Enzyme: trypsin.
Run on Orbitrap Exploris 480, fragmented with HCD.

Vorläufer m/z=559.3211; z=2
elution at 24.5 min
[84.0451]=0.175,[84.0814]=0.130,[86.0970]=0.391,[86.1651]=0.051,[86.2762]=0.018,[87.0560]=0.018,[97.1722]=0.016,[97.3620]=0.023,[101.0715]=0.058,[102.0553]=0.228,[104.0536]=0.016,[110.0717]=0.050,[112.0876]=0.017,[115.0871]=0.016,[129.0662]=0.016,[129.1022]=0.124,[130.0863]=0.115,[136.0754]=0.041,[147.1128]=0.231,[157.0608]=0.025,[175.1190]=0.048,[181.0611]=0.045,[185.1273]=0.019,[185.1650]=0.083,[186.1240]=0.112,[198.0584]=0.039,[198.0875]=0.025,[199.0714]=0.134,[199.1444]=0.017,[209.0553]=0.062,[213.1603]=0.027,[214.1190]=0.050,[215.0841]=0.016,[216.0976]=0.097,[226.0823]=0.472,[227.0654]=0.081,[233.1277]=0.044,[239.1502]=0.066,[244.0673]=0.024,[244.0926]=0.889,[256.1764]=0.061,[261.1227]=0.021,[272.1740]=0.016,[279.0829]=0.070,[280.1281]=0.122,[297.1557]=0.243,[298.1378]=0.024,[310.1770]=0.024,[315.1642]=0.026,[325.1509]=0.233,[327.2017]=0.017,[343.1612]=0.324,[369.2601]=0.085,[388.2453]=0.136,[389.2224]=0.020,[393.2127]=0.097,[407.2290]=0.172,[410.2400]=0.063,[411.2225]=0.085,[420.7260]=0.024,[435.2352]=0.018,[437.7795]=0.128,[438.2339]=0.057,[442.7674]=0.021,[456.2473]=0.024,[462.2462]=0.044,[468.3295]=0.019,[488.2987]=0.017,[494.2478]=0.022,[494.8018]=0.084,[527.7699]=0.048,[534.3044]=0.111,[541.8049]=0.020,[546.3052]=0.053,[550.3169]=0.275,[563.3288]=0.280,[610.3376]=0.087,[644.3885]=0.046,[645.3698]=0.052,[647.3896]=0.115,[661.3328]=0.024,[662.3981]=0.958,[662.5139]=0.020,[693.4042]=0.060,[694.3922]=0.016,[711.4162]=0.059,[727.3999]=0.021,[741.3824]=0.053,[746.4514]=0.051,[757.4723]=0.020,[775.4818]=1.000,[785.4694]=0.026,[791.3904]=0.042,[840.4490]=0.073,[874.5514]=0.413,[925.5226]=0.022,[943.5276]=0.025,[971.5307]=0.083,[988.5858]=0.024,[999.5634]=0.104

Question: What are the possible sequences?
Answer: ENVIVRPYK - 99%

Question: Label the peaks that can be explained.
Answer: imm. E-H2O at 84.0451, imm. K-NH3 at 84.0814, imm. L/I at 86.0970, imm. N at 87.0560, a(1) at 102.0553, imm. R-NH3 at 112.0876, y(1)-H2O at 129.1022, y(1)-NH3 at 130.0863, imm. Y at 136.0754, y(1) at 147.1128, int. VI-CO at 185.1650, int. NV-CO at 186.1240, int. VI at 213.1603, int. NV at 214.1190, a(2) at 216.0976, b(2)-H2O at 226.0823, b(2)-NH3 at 227.0654, int. PY-CO at 233.1277, b(2) at 244.0926, int. VR at 256.1764, int. PY at 261.1227, y(2) at 310.1770, a(3) at 315.1642, b(3)-H2O at 325.1509, int. NVI at 327.2017, b(3) at 343.1612, int. IVR at 369.2601, y(6)++ at 388.2453, y(3) at 407.2290, y(7)++ at 437.7795, b(4)-H2O at 438.2339, b(4) at 456.2473, int. VIVR at 468.3295, y(8)++ at 494.8018, y(4)-NH3 at 546.3052, prec-H2O++ at 550.3169, y(4) at 563.3288, y(5)-NH3 at 645.3698, y(5) at 662.3981, b(6)-H2O at 693.4042, b(6)-NH3 at 694.3922, b(6) at 711.4162, y(6) at 775.4818, y(7) at 874.5514, b(8) at 971.5307, y(8) at 988.5858

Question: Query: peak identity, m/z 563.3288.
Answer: It is y(4) at m/z 563.3288: the last 4 residues (RPYK), charge 1+.